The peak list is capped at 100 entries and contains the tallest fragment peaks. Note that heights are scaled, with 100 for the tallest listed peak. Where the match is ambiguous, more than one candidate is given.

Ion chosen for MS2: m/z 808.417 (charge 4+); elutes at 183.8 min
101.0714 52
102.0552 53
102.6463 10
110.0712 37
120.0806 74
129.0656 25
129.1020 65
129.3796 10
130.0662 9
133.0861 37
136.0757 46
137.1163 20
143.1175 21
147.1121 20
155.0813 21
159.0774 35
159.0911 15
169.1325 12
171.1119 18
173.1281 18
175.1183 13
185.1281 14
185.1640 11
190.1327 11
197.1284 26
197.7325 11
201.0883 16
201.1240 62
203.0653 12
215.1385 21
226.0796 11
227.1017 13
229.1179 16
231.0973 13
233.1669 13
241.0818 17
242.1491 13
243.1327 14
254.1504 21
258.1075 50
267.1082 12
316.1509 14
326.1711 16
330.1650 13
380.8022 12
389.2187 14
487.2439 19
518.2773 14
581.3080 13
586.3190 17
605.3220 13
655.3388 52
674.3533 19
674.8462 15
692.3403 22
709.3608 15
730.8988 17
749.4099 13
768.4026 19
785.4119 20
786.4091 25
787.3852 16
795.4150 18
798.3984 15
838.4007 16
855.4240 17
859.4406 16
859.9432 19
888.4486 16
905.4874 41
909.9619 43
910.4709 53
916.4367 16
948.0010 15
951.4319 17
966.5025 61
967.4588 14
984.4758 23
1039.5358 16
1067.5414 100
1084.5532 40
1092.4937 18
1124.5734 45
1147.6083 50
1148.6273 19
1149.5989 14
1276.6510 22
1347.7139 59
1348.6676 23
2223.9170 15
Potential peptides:
1. ENKNLQQEISDLTEQIAEGGKHIHELEK: 99%
Modified residues: none; Elemental formula: C137H224N40O50; Share of listed intensity explained: 48%; Protein's organism: Homo sapiens; Precursor neutral mass: 3229.639 Da
Fragment ions:
- Q immonium, 101.0714
- a1, 102.0552
- H immonium, 110.0712
- y1-H2O, 129.1020
- y2-NH3^2, 130.0662
- y1, 147.1121
- b2-H2O, 226.0796
- internal AEG, 258.1075
- internal ISD, 316.1509
- internal EIS, 330.1650
- y4, 518.2773
- b5-H2O, 581.3080
- y5, 655.3388
- y12^2, 674.3533
- b6-H2O, 709.3608
- y13^2, 730.8988
- y14-NH3^2, 786.4091
- b7-NH3, 838.4007
- b7, 855.4240
- y15^2, 859.4406
- y15^2 iso1, 859.9432
- y7-NH3, 888.4486
- y7, 905.4874
- y16^2, 909.9619
- y16^2 iso1, 910.4709
- y17^2, 966.5025
- b8-NH3, 967.4588
- b8, 984.4758
- y19^2, 1067.5414
- y10, 1147.6083
- y11, 1276.6510
- y12, 1347.7139
- b24-NH3^2, 1348.6676

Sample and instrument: The origin of the sample is Homo sapiens. Experimental condition: material: breast tumour tissue (FFPE) spiked with super-SILAC mix. The proteins were cleaved with trypsin. Ions fragmented via HCD.